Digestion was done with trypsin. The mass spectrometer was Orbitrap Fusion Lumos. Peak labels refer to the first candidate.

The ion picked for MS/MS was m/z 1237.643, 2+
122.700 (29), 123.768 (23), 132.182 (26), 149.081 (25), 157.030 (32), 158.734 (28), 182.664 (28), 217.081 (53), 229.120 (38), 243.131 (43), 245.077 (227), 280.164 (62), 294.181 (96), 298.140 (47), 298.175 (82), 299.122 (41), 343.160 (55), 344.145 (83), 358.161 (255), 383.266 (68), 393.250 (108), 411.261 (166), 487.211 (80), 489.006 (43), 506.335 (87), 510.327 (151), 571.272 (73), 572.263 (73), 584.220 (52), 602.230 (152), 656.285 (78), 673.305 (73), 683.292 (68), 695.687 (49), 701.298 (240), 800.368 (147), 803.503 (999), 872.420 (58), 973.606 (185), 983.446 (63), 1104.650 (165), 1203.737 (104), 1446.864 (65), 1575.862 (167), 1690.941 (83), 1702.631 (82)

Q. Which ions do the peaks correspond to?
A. 294.181 is y2 +FK; 393.250 is y3 +V; 506.335 is y4 +L; 803.503 is y7 +PSL; 973.606 is y9 +GI; 1104.650 is y10 +M; 1575.862 is y14; 245.077 is b2 +DE; 358.161 is b3 +L; 602.230 is b5 +ED; 701.298 is b6 +V; 800.368 is b7 +V; 584.220 is b5-H2O; 683.292 is b6-H2O; 217.081 is a2; 673.305 is a6; 229.120 is internal VE; 280.164 is internal IPS-H2O; 298.175 is internal IPS; 343.160 is internal VEN; 344.145 is internal EDV; 411.261 is internal IPSL; 510.327 is internal PSLLV

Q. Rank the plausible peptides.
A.
#1 DELEDVVVENEVMGIPSLLVFK (very high, 99%)